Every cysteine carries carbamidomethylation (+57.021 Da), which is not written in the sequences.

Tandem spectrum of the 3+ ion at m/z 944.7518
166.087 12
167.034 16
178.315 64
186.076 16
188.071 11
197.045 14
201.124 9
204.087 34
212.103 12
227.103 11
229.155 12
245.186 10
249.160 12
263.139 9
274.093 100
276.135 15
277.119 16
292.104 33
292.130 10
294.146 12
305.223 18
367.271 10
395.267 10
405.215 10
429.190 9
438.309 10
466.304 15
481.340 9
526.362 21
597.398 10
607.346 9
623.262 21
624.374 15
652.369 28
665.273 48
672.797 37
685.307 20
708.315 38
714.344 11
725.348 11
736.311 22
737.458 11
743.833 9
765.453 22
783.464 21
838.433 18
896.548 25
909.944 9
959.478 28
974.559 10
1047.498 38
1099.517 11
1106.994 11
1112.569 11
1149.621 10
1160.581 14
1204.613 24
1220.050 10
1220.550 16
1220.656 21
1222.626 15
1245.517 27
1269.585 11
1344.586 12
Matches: none found
Precursor neutral mass: 2831.234 Da

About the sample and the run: Species: Homo sapiens. The sample: method: Orbitrap Fusion Lumos, chymotrypsin digest, EThcD. Digestion: chymotrypsin. Fragmentation type: HCD.